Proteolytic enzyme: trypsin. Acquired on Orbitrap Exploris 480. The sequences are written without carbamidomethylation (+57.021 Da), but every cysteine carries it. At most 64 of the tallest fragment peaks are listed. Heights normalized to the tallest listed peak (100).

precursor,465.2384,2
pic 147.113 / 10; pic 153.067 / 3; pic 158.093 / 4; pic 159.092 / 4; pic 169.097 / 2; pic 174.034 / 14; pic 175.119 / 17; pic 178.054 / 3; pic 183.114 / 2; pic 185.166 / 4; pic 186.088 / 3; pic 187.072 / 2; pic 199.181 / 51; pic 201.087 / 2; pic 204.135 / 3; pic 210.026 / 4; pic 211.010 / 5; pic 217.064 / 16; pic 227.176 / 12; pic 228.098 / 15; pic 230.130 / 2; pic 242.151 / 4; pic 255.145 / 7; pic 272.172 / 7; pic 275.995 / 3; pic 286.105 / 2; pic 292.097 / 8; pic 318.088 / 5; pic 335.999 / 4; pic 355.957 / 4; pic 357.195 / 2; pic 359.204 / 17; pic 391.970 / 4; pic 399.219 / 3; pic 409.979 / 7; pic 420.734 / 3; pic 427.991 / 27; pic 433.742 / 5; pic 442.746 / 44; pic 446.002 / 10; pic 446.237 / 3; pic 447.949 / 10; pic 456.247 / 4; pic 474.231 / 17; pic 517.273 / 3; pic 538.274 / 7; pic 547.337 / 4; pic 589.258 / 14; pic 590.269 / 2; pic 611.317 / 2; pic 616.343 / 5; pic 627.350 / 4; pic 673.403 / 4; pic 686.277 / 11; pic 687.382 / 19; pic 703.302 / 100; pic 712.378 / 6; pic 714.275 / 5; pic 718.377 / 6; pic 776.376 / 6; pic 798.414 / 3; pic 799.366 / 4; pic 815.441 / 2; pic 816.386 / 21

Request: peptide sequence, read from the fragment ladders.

Since the precursor at m/z 465.2384 has charge 2+, its neutral mass is 928.462 Da.

y series from the C-terminal end, starting value H2O + H+ (19.018):
y1 175.119: +156.101 = R
y2 272.172: +97.053 = P
y3 359.204: +87.032 = S
y4 474.231: +115.027 = D
y5 589.258: +115.027 = D
y6 703.302: +114.044 = N
y7 816.386: +113.084 = L/I
Remainder from the last y ion to MH+: 113.08 = L/I

With a proton (1.007) as the starting point, the b ladder from the N-terminus reads:
b2 227.176: +226.169 = a gap consistent with L/I + L/I
b4 456.247: +229.071 = a gap, perhaps D + N

The peptide matched here is LLNDDSPR; its mass is calculated as 928.461 Da. Caveat: nothing in these steps tells L from I.

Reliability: very high
Identified fragments: y6 703.302, a2 199.181, y7 816.386, y1 175.119, y4 474.231, y3 359.204, y5 589.258, b2 227.176, y6-NH3 686.277, y2-NH3 255.145, y2 272.172, y7-NH3 799.366, y1-NH3 158.093, b4 456.247